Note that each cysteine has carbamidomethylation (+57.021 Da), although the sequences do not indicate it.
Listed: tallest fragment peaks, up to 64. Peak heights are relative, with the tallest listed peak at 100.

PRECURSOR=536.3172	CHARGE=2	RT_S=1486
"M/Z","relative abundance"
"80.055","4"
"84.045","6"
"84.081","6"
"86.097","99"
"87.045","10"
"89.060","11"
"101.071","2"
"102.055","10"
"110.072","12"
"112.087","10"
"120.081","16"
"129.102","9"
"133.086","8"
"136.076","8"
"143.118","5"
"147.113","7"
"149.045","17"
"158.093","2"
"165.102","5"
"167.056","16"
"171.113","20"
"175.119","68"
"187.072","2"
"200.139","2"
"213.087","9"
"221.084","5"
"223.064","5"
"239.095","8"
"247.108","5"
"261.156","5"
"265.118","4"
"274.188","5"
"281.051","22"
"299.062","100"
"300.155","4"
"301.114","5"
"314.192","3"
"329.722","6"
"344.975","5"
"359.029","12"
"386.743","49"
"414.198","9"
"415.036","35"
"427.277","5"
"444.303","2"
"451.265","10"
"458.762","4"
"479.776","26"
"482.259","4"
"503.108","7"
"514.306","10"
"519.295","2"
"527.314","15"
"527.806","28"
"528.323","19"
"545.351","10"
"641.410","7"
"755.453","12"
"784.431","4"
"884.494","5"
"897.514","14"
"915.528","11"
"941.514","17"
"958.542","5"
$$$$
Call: IGENLTIRR
P(correct): 99%
Molecular formula: C45H82N16O14
Calculated mass: 1070.6196 Da
Bonds covered: 7 of 8
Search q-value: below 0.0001
Observed mass: 1070.620 Da
Identified fragments: 175.12 = y1, 444.30 = y3, 545.35 = y4, 329.72 = y5++, 386.74 = y6++, 451.27 = y7++, 958.54 = y8, 479.78 = y8++, 171.11 = b2, 300.16 = b3, 414.20 = b4, 897.51 = b8, 158.09 = y1-NH3, 314.19 = y2-NH3, 427.28 = y3-NH3, 528.32 = y4-NH3, 641.41 = y5-NH3, 755.45 = y6-NH3, 884.49 = y7-NH3, 941.51 = y8-NH3, 143.12 = a2, 527.31 = precursor-H2O++, 527.81 = precursor-NH3++, 187.07 = internal-GE, 301.11 = internal-GEN, 84.05 = imm(E-H2O), 86.10 = imm(L/I), 102.06 = imm(E), 112.09 = imm(R-NH3)

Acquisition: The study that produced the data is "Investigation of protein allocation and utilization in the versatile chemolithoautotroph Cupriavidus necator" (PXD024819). Sample: Cupriavidus necator H16. Conditions of this sample: strain: H16 (DSM 428); genome: GCA_000009285.2; material: whole cells; setting: chemostat steady state; medium: minimal medium, ammonium limitation (fructose carbon source); dilution rate: 0.25 per hour. Protein cleavage by trypsin. Recorded with HCD fragmentation (instrument: Q Exactive HF).